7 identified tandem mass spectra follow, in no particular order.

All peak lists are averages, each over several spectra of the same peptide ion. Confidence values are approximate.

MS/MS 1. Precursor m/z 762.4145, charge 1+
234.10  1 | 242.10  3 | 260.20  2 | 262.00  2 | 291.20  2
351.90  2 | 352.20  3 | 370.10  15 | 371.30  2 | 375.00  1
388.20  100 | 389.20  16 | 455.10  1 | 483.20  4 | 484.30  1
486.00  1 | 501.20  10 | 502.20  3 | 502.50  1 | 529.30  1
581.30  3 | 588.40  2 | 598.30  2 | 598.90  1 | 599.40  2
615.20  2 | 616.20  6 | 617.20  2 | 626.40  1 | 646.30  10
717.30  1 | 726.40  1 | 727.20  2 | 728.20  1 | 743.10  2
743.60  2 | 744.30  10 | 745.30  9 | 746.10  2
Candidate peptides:
1. FNIPGSK: very strong
Calculated monoisotopic mass: 761.4072 Da
Fragment matches: 370.10 = y4-H2O, 371.30 = y4-H2O iso1, 388.20 = y4, 389.20 = y4 iso1, 501.20 = y5 or a5, 616.20 = b6, 617.20 = b6 iso1, 744.30 = precursor-H2O

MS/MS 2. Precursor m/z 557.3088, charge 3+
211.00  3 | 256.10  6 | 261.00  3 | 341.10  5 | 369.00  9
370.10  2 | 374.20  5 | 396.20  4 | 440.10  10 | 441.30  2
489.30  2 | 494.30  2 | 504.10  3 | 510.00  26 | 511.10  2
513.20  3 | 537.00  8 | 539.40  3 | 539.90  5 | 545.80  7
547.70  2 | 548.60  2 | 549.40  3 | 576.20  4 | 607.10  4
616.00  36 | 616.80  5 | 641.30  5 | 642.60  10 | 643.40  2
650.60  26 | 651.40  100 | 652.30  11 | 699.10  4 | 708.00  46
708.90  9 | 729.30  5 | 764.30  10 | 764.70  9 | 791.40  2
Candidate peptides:
1. AALLADKPVSQSDLNK: very strong
Calculated monoisotopic mass: 1668.9046 Da
Fragment matches: 256.10 = b3, 261.00 = y2, 374.20 = y3, 440.10 = b9++ or b5, 489.30 = y4, 494.30 = y9++, 510.00 = y14+++, 547.70 = b11++, 576.20 = y5, 616.00 = y11++, 642.60 = y12-H2O++ or y12-NH3++, 651.40 = y12++, 708.00 = y13++, 764.30 = y14++

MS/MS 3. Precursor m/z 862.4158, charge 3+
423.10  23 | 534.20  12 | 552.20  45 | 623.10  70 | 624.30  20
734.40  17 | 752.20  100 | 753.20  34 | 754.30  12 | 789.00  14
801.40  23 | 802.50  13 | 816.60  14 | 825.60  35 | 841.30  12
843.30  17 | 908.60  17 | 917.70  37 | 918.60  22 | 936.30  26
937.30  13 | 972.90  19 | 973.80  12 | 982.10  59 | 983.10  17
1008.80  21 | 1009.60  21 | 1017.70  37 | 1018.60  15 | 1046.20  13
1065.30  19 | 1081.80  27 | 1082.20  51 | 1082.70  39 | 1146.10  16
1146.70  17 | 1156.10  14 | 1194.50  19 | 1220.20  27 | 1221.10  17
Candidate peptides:
1. FFSIDGTKLPDAVEEAIEAEM[Oxidation]EK: very strong
Calculated monoisotopic mass: 2584.2255 Da
Fragment matches: 423.10 = y3, 534.20 = y4-H2O, 552.20 = y4, 623.10 = y5, 752.20 = y6, 753.20 = y6 iso1, 789.00 = y14++, 825.60 = b15++, 908.60 = b17-H2O++, 917.70 = b17++, 936.30 = y8, 937.30 = y8 iso1, 972.90 = b18-H2O++, 982.10 = b18++, 1009.60 = b9, 1017.70 = b19++, 1046.20 = y19++, 1065.30 = y9, 1082.20 = b20++, 1146.10 = y21++, 1194.50 = y10, 1220.20 = b22++

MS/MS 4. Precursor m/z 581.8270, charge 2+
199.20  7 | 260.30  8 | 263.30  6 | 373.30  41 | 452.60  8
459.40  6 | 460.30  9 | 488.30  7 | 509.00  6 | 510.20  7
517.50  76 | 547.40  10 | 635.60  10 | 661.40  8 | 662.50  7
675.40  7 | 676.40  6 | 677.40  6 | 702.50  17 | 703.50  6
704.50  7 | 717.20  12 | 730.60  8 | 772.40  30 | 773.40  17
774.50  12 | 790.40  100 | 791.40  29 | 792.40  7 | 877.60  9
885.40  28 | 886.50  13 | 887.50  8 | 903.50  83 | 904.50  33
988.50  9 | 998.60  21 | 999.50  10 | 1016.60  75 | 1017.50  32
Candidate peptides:
1. ERELFDLIK: very strong
Calculated monoisotopic mass: 1161.6394 Da
Fragment matches: 260.30 = y2, 373.30 = y3, 488.30 = y4, 510.20 = b4-H2O, 517.50 = y8++, 635.60 = y5, 675.40 = b5, 730.60 = y6-H2O, 772.40 = b6-H2O, 790.40 = b6, 791.40 = b6 iso1, 877.60 = y7, 885.40 = b7-H2O, 903.50 = b7, 904.50 = b7 iso1, 998.60 = b8-H2O, 999.50 = b8-H2O iso1, 1016.60 = b8, 1017.50 = b8 iso1

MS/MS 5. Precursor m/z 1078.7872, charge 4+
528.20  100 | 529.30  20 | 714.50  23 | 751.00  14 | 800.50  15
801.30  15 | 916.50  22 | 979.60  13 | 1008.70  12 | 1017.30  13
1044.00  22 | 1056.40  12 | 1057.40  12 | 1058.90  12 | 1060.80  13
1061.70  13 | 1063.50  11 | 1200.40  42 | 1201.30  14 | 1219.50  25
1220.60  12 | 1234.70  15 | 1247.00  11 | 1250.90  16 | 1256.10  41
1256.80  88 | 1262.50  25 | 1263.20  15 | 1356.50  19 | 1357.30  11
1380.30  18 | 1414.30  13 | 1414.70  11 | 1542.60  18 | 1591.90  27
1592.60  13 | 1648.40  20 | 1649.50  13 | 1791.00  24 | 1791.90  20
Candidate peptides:
1. AGSATRPFFGVQPALVDNEGNPLEGATEGSLVITDSWPGQAR: strong
Calculated monoisotopic mass: 4311.1196 Da
Fragment matches: 528.20 = y5, 529.30 = y5 iso1, 714.50 = y6, 751.00 = b15++, 800.50 = b16++, 801.30 = y7, 916.50 = y8, 979.60 = b19++, 1017.30 = y9, 1044.00 = y20++, 1056.40 = b21-NH3++ or b21-H2O++, 1063.50 = a11, 1219.50 = b12, 1220.60 = b12 iso1, 1234.70 = b24++, 1263.20 = b25++, 1542.60 = b31++, 1591.90 = b32++, 1648.40 = b33++, 1791.00 = b36-H2O++

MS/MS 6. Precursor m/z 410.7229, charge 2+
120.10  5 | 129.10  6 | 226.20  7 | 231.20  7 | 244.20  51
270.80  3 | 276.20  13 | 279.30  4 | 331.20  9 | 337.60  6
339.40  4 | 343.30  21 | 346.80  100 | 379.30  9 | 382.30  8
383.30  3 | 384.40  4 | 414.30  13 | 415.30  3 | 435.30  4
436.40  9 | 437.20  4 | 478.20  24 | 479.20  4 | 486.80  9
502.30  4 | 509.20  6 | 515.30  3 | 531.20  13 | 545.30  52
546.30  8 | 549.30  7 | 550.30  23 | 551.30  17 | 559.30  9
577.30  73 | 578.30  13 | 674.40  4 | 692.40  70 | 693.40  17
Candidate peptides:
1. GAFMAVPK: very strong
Calculated monoisotopic mass: 819.4313 Da
Fragment matches: 120.10 = imm F, 226.20 = y2-H2O, 244.20 = y2, 276.20 = b3, 343.30 = y3, 346.80 = y6++, 382.30 = y7++, 414.30 = y4, 415.30 = y4 iso1, 478.20 = b5, 479.20 = b5 iso1, 545.30 = y5, 546.30 = y5 iso1, 549.30 = a6, 559.30 = b6-H2O, 577.30 = b6, 578.30 = b6 iso1, 674.40 = b7, 692.40 = y6, 693.40 = y6 iso1

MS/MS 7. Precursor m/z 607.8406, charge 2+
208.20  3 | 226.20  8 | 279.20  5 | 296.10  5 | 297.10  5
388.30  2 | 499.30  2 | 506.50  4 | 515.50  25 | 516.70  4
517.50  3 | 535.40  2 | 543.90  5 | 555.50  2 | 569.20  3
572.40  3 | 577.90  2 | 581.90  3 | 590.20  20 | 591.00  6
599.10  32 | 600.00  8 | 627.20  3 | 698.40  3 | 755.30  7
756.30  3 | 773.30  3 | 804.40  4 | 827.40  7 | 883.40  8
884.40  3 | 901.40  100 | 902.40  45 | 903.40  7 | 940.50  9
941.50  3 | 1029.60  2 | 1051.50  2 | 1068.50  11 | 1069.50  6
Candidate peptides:
1. ANKPSAEELKK: very strong
Calculated monoisotopic mass: 1213.6667 Da
Fragment matches: 296.10 = b3-H2O, 297.10 = b3-NH3, 388.30 = y3, 499.30 = y4-H2O, 515.50 = y9++, 569.20 = b6, 572.40 = y10++, 599.10 = precursor-H2O++, 698.40 = b7, 804.40 = y7, 827.40 = b8, 883.40 = y8-H2O, 901.40 = y8, 902.40 = y8 iso1, 940.50 = b9, 941.50 = b9 iso1, 1029.60 = y9, 1051.50 = b10-NH3, 1068.50 = b10, 1069.50 = b10 iso1

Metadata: Sample source (organism): Escherichia coli. MS/MS fragmentation: CID. Low-resolution MS/MS; allow 0.5 m/z on fragment masses.